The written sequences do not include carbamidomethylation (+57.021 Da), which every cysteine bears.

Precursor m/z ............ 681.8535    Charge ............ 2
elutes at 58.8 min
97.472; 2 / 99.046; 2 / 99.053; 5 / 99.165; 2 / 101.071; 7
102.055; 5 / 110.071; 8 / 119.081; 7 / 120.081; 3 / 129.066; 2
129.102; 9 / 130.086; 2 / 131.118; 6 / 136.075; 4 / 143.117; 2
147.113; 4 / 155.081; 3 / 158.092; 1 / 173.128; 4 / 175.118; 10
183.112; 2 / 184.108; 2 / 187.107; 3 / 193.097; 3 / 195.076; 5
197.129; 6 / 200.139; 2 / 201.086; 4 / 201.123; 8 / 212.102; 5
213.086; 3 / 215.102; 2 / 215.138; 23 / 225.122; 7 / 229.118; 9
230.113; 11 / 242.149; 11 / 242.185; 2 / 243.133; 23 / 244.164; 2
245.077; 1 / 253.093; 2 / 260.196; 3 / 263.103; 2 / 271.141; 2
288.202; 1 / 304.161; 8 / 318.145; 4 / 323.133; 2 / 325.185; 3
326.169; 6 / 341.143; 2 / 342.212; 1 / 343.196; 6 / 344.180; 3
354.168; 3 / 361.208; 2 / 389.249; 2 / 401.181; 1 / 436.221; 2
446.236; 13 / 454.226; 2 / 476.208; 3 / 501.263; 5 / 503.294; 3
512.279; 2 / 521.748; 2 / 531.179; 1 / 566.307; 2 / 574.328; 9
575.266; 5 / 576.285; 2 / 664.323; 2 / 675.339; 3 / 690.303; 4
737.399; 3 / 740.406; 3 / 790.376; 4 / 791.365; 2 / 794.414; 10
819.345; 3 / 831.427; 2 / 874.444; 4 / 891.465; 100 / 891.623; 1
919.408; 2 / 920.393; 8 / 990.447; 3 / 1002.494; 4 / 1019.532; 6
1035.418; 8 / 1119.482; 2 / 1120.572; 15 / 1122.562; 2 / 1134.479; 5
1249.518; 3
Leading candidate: IQ[Deamidated]TQPGYANTLR 90%; alternatively IQTQPGYANTLR picked at isotope +1 5%
A deamidated peptide is hard to tell from a heavier isotope of the unmodified one.
PTMs: deamidation on Q2; Elemental formula: C59H95N17O20; Precursor error: -1.1 ppm; Matched intensity: 54%; Backbone bonds with an ion: 10 of 11; Protein match: Solute carrier family 25 member 3 (Slc25a3, Q8VEM8); Location: 185-196; Taxon: Mus musculus; Stretches of unproven order: I1-Q2
Ions assigned under the best match: 175.118 y1, 288.202 y2, 389.249 y3, 503.294 y4, 574.328 y5, 737.399 y6, 794.414 y7, 891.465 y8, 446.236 y8++, 1019.532 y9, 1120.572 y10, 243.133 b2, 344.180 b3, 158.092 y1-NH3, 874.444 y8-NH3, 1002.494 y9-NH3, 501.263 y9-H2O++, 225.122 b2-H2O, 326.169 b3-H2O, 454.226 b4-H2O, 215.138 a2, 155.081 internal PG, 212.102 internal TQ-H2O, 230.113 internal TQ, 318.145 internal PGY, 101.071 imm(Q), 136.075 imm(Y)

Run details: The analysed material came from Mus musculus. The sample: genotype: wild type. Protease for the digest: trypsin. Instrument: Q Exactive Plus; fragmentation: HCD.